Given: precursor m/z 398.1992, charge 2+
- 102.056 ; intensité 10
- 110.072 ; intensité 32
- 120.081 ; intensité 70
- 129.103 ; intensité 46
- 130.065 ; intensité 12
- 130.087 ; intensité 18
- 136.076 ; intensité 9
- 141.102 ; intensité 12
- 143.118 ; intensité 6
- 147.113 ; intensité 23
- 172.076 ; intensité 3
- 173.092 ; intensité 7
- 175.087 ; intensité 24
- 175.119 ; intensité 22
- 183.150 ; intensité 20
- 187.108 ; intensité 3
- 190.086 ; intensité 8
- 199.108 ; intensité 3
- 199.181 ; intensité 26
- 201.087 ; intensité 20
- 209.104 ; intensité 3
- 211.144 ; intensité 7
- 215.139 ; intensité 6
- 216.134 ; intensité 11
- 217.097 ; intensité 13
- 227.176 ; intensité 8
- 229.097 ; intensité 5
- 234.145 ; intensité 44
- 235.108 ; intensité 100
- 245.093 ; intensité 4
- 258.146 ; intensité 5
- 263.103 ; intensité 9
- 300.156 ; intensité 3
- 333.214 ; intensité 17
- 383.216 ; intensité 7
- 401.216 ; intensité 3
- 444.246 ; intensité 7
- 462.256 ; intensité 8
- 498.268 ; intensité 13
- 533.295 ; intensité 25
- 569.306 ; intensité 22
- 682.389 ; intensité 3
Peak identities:
* 102.056 = imm E
* 120.081 = imm F
* 129.103 = y1-H2O
* 130.087 = y1-NH3
* 147.113 = y1
* 173.092 = internal AE-CO
* 187.108 = internal VS
* 201.087 = internal AE
* 216.134 = y2-H2O
* 234.145 = y2
* 235.108 = a2
* 245.093 = b2-H2O
* 258.146 = y5-H2O^2+
* 263.103 = b2
* 300.156 = internal AEV
* 333.214 = y3
* 444.246 = y4-H2O
* 462.256 = y4
* 533.295 = y5
Leading candidate: DFAEVSK
Probability correct: 99%
Elemental formula: C35H54N8O13
Calculated monoisotopic mass: 794.3810 Da
Explained intensity: 62%
Bonds covered: 5 of 6
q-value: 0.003
Protein: Albumin (ALB, P35747)
Measured neutral mass: 794.384 Da
Cleavage: one end was not made by the enzyme
Residues whose order the peaks leave open: D1-F2

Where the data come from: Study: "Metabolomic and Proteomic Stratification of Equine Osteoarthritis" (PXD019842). Taxonomy: Equus caballus. Recorded for this sample: material: synovial fluid; extract: native (no depletion). Proteins were cut into peptides with trypsin. Recorded on Q Exactive.